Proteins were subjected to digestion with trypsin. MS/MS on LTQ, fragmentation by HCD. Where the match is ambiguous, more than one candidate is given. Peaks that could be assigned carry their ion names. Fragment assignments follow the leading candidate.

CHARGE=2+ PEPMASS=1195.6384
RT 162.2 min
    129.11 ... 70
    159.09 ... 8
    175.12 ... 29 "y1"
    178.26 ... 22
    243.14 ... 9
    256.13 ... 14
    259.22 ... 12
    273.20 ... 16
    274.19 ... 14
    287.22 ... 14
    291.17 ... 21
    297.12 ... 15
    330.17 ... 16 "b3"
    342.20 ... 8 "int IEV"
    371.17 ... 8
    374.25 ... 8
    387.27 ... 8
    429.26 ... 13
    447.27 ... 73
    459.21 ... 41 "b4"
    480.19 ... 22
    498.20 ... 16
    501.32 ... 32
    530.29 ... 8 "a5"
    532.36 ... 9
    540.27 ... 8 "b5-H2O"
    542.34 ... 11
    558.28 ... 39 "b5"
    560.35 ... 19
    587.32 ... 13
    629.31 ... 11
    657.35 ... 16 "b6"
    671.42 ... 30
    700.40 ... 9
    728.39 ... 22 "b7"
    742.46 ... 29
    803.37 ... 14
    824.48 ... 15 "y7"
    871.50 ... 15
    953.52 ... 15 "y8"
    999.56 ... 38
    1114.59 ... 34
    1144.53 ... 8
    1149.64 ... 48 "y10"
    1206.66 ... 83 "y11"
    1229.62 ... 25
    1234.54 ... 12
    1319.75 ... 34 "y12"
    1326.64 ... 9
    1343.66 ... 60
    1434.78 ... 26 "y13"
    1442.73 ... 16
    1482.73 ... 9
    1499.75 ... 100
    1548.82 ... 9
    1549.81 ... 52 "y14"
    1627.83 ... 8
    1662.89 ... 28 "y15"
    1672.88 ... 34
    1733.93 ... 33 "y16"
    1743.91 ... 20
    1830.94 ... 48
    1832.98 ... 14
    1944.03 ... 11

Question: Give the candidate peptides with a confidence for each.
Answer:
1. TDIEVVAIN(+0.98)DLGPVETNAHLLR (high, 99%)

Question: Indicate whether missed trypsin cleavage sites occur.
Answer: No missed sites.

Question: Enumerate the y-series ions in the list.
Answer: y1, y7, y8, y10, y11, y12, y13, y14, y15 and y16.

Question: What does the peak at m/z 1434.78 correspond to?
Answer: mz=1434.78; ion=y13; description=the last 13 residues (DLGPVETNAHLLR), charge 1+